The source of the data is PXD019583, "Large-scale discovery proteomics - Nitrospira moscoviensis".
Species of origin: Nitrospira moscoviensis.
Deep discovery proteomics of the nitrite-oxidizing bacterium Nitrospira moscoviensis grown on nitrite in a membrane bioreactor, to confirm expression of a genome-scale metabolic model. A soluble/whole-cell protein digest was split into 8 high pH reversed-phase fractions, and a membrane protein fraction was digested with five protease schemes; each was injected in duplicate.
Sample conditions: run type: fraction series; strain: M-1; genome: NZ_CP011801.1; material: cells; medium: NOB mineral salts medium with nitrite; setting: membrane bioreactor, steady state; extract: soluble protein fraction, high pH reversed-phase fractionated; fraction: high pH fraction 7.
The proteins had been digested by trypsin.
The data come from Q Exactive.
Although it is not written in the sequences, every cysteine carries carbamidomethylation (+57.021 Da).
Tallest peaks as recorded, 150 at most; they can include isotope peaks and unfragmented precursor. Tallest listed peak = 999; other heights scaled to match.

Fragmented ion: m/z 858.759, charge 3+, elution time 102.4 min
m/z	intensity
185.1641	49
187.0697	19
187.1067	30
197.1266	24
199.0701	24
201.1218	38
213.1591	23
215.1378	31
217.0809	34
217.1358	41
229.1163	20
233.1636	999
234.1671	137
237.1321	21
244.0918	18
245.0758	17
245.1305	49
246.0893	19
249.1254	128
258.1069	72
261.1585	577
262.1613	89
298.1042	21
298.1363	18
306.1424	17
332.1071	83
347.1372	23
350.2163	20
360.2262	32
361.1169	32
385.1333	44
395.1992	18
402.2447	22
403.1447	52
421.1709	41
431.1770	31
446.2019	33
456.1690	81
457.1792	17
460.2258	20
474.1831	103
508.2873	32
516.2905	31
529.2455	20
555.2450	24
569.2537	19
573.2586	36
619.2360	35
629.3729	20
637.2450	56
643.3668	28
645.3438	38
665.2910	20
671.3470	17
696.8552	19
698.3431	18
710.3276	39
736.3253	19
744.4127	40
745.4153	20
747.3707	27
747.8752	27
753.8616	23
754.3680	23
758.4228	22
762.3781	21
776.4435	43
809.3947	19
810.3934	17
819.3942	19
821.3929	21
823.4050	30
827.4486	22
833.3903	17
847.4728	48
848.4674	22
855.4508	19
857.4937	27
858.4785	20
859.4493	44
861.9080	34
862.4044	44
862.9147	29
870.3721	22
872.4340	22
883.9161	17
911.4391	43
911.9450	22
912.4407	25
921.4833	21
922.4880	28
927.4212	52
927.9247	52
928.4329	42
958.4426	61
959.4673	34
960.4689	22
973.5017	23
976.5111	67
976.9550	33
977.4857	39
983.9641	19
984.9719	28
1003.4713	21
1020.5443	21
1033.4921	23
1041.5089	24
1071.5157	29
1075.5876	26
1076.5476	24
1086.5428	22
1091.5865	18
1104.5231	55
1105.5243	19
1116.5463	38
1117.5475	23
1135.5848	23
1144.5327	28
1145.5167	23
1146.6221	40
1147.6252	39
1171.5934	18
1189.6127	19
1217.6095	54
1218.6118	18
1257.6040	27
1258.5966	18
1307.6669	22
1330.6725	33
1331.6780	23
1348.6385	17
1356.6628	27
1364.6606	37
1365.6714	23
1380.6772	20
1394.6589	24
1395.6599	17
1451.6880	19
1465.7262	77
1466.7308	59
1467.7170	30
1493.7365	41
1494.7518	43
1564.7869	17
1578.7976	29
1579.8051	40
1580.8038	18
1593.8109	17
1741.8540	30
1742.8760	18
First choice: IGGTMPAAMNAANEVAVEAFLNGGIR
Estimated confidence: probable
Monoisotopic mass: 2573.2730 Da
Bonds covered: 9 of 25
Source protein: 1-deoxy-D-xylulose 5-phosphate reductoisomerase (dxr, A0A0K2GA35)
Residues: 315-340
Taxon: Nitrospira moscoviensis
Peak assignments:
- 402.2447: y4
- 460.2258: b5
- 516.2905: y5
- 629.3729: y6
- 776.4435: y7
- 847.4728: y8
- 927.4212: b10-17
- 928.4329: b10-17 13C
- 976.5111: y9
- 1075.5876: y10
- 1146.6221: y11
- 1147.6252: y11 13C